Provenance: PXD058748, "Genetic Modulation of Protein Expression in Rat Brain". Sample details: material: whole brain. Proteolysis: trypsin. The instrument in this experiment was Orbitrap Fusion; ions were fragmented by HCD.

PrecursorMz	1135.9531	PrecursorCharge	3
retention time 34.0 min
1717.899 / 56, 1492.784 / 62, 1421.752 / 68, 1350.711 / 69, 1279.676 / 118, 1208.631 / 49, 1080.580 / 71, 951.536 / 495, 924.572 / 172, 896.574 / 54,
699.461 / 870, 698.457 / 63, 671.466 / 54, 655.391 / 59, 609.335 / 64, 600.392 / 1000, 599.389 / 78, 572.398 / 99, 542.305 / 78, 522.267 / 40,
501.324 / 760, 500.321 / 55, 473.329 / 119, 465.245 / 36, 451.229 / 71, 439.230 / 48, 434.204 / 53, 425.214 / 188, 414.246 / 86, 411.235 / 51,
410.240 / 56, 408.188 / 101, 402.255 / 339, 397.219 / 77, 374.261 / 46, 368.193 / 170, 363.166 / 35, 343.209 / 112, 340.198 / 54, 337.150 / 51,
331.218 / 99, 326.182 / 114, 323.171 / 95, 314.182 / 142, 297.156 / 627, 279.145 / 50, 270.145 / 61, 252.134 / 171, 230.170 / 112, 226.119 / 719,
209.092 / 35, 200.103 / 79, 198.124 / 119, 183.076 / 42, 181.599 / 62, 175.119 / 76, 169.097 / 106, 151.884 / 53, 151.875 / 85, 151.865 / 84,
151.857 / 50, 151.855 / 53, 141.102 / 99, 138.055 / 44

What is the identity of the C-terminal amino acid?
Arginine (R)

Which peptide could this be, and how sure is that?
[TMT6plex]-TAVVVPQPQAQPATAPQAAAAQEPAQIQAPAR
Estimated confidence: very strong
Also possible: nothing close

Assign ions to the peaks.
141.102 int PA-CO, 169.097 int PA, 175.119 y(1), 198.124 int PQ-CO, 200.103 int QA, 226.119 int PQ, 230.170 cleaved tag, 252.134 int PAT-H2O, 270.145 int PAT, 297.156 int PQA, 323.171 int PQP, 326.182 y(3)-NH3, 331.218 b(1), 343.209 y(3), 368.193 int AQPA, 374.261 a(2), 397.219 y(4)-NH3, 402.255 b(2), 410.240 int PAQI, 414.246 y(4), 425.214 int QPQA, 439.230 int PQAAA, 451.229 int PQPQ, 473.329 a(3), 501.324 b(3), 522.267 int PQPQA, 542.305 y(5), 572.398 a(4), 600.392 b(4), 609.335 int PAQIQA, 655.391 y(6), 671.466 a(5), 699.461 b(5), 896.574 a(7), 924.572 b(7), 951.536 y(9), 1080.580 y(10), 1208.631 y(11), 1279.676 y(12), 1350.711 y(13), 1421.752 y(14), 1492.784 y(15), 1717.899 y(17)